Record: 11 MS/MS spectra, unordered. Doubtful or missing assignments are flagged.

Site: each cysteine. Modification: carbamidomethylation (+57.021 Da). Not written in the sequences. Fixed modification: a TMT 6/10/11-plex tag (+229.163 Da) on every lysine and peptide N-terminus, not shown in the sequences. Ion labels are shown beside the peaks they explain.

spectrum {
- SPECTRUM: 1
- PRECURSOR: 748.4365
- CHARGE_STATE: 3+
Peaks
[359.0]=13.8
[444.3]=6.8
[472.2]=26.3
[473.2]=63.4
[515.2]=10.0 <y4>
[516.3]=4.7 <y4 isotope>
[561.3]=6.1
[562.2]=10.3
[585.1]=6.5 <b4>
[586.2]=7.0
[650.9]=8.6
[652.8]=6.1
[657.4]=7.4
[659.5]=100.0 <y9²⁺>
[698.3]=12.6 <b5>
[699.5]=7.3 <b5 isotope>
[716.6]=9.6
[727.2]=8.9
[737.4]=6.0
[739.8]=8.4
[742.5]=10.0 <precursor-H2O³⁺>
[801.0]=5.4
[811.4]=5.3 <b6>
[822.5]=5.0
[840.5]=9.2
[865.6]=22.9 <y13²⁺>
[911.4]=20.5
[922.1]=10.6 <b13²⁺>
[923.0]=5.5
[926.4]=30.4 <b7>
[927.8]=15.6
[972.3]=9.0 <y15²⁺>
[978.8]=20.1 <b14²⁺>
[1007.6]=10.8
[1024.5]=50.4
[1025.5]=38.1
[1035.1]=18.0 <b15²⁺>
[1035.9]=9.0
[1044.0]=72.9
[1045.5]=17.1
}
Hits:
1. ANVALIDCGVKENIIR 0.99
Mass error: +0.2 ppm
Protein's organism: Saccharomyces cerevisiae
Observed mass: 2242.288 Da

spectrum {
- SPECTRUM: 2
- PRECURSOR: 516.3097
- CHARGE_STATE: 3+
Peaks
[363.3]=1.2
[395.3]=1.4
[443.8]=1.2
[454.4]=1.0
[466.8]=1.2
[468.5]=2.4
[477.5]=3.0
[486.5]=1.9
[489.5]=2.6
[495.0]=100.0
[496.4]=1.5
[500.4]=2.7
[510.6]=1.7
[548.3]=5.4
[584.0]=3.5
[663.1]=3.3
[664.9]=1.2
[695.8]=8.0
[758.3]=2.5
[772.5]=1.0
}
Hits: unidentified
Observed mass: 1545.907 Da

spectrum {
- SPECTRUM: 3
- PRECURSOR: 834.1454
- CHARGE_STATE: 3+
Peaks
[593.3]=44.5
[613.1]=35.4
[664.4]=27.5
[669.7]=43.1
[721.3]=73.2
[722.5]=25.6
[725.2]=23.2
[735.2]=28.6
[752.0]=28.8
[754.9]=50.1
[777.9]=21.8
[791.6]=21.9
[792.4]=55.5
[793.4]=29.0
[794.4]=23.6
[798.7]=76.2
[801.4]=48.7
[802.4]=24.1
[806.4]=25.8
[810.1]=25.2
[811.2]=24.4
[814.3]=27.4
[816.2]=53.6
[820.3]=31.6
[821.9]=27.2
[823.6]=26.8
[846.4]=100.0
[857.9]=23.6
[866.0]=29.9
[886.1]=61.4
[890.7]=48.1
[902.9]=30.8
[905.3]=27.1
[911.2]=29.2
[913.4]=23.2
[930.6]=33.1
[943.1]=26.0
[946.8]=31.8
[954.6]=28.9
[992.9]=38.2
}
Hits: unknown
Observed mass: 2499.414 Da

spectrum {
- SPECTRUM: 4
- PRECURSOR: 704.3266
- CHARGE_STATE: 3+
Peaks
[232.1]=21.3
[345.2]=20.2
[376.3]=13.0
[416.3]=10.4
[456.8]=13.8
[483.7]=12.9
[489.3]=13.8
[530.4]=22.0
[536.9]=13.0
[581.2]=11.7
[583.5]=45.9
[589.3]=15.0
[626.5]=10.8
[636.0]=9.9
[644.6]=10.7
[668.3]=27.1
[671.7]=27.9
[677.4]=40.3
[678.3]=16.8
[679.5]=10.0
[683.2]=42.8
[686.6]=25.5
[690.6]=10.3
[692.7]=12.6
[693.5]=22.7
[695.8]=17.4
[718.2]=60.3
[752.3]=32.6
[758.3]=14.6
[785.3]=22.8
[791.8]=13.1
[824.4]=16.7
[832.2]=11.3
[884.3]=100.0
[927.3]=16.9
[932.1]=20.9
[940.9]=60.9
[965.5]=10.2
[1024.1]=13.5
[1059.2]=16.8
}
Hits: unknown
Observed mass: 2109.958 Da

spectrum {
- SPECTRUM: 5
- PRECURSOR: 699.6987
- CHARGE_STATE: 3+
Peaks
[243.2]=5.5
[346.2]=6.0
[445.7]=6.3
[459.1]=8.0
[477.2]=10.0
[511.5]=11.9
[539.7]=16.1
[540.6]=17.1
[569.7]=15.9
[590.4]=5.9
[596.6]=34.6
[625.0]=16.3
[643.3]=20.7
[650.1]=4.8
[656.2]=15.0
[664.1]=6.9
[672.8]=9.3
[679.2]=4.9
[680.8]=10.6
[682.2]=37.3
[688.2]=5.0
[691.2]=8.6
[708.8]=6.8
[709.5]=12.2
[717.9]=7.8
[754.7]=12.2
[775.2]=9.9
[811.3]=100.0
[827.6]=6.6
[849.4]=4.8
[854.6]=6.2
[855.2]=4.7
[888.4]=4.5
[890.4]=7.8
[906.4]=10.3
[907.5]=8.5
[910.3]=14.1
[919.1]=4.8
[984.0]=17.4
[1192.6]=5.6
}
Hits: no peptide assigned
Observed mass: 2096.074 Da

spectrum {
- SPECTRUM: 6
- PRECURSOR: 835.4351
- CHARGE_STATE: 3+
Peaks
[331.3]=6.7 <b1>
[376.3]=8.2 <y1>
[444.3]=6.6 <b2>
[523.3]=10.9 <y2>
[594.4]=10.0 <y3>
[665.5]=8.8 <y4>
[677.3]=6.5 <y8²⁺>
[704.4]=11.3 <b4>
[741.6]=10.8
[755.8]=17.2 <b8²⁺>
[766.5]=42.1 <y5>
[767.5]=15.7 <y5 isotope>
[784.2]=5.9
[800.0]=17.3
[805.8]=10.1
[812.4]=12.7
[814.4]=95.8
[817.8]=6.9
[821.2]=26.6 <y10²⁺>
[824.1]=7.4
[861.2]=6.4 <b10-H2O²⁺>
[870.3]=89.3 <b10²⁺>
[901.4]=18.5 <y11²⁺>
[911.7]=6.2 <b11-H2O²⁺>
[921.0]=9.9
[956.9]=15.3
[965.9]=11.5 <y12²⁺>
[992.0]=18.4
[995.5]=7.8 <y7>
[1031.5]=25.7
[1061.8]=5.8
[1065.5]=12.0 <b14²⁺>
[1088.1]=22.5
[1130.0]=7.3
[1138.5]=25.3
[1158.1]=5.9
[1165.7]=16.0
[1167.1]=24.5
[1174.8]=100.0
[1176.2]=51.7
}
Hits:
1. TIMECCQKNDTAAFK 0.99
Mass error: -0.3 ppm
Protein's organism: Saccharomyces cerevisiae
Observed mass: 2503.283 Da

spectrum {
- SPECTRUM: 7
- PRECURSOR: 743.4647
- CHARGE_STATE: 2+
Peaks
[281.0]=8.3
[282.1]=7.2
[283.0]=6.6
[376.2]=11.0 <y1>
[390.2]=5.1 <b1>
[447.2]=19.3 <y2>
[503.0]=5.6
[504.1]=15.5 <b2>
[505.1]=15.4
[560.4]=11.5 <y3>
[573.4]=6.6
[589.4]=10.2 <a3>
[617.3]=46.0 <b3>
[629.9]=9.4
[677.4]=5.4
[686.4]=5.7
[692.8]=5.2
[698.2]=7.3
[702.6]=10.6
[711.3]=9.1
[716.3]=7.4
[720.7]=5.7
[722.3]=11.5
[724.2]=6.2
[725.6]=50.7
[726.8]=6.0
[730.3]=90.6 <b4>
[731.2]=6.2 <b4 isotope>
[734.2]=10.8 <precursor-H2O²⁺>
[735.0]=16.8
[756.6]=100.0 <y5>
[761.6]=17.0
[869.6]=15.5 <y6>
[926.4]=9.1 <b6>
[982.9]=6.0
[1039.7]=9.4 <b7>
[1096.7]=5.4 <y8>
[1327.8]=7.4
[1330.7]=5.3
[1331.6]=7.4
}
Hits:
1. CNLIPVIAK 0.99
Mass error: -0.4 ppm
Protein's organism: Saccharomyces cerevisiae
Observed mass: 1484.915 Da

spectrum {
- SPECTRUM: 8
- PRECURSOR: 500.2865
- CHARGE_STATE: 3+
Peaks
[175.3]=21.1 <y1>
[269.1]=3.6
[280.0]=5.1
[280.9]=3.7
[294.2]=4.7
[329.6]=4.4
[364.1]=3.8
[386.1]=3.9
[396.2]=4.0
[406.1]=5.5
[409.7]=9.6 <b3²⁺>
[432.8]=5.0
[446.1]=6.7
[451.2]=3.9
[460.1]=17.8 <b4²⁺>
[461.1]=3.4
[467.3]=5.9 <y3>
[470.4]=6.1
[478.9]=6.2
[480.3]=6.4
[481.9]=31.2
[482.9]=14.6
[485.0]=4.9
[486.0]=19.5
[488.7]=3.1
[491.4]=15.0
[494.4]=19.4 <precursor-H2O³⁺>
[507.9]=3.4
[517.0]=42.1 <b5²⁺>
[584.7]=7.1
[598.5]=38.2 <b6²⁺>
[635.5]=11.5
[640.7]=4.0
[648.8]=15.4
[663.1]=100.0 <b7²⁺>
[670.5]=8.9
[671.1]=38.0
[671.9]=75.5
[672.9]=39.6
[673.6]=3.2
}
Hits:
1. KACTIYER 0.99
Mass error: -0.2 ppm
Protein's organism: Saccharomyces cerevisiae
Observed mass: 1497.838 Da

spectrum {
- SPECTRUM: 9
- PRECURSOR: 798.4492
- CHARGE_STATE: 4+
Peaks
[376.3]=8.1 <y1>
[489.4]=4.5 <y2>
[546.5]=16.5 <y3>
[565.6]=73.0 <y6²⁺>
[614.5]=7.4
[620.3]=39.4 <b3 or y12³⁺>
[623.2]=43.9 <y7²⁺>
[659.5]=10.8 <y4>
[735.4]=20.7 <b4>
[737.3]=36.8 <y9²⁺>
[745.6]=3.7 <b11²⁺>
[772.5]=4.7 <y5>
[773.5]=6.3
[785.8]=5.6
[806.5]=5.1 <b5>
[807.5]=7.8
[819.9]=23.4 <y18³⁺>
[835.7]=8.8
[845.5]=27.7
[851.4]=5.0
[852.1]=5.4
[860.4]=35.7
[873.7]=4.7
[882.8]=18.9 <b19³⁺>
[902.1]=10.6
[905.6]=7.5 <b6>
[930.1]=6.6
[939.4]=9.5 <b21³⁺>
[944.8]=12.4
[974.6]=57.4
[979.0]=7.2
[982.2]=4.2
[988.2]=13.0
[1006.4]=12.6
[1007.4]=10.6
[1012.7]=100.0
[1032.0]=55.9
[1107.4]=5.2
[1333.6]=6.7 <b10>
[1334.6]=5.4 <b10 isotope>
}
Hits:
1. MCVDAVLSLDRNDLDDKLIGIK 0.99
Mass error: -1.0 ppm
Protein's organism: Saccharomyces cerevisiae
Observed mass: 3189.768 Da

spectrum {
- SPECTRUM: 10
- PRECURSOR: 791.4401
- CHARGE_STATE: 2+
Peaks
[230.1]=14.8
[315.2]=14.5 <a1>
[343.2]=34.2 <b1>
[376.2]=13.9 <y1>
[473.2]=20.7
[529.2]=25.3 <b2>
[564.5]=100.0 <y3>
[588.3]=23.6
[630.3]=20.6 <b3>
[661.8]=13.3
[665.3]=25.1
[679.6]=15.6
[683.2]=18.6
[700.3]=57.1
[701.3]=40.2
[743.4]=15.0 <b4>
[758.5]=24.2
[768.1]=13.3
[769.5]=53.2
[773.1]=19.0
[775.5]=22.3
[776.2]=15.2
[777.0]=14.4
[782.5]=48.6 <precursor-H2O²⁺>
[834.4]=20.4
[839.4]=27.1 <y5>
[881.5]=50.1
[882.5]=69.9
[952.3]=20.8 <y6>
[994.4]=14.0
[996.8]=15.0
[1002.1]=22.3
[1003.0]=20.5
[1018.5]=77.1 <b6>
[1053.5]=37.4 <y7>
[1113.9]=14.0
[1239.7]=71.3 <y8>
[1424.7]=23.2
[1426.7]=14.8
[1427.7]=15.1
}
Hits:
1. IWTLCDTSK 0.99
Mass error: +1.2 ppm
Protein's organism: Saccharomyces cerevisiae
Observed mass: 1580.866 Da

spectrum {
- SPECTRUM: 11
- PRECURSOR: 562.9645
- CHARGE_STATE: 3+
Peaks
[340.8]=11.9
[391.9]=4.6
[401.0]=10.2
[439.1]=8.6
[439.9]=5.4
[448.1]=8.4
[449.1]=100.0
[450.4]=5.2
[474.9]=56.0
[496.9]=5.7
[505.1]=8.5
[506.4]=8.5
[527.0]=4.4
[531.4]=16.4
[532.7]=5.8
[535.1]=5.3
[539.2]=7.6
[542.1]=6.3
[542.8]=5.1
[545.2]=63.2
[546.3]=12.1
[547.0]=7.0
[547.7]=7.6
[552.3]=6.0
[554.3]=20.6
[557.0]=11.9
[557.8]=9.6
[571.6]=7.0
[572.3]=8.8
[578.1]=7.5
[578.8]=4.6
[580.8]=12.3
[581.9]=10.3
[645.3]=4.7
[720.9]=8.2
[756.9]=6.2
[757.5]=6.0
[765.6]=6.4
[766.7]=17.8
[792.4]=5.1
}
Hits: none found
Observed mass: 1685.872 Da

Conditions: Organism of origin: Saccharomyces cerevisiae. Fragment tolerance: 0.5 m/z.